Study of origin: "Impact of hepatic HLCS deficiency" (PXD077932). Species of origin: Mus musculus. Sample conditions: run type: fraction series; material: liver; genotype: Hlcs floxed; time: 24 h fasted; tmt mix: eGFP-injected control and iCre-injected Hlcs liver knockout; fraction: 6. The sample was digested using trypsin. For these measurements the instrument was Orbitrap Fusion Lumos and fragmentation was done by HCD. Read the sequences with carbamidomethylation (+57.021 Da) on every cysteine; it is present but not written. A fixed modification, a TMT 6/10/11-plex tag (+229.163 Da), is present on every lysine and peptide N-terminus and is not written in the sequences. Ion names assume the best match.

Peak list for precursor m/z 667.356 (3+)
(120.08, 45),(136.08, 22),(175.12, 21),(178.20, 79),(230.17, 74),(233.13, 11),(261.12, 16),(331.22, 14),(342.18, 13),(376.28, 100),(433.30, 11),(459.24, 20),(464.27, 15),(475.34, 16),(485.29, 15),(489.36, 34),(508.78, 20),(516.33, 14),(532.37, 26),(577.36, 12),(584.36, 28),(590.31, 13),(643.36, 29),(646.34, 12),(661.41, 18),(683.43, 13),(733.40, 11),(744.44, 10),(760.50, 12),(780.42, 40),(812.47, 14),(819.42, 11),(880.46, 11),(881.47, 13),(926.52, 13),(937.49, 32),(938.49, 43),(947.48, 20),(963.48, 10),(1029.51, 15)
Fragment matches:
y1+ +R	175.12
y6+	733.40
y7+ +F	880.46
y8+ +G	937.49
b1+ +T	331.22
b3+ +PG	485.29
b4+ +V	584.36
b5+ +V	683.43
b6+ +E	812.47
b7+ +N	926.52
y3-NH3+	342.18
Imm-F	120.08
whole tag	230.17
Candidates: {"TPGVVENHGFFLNPSR": "very strong, 99%"}
Formula: C88[13C]4H139N24[15N]O25; Share of listed intensity explained: 32%; Species: Mus musculus; Measured neutral mass: 1999.046 Da; Order taken from the database: P2-G3, F11-S15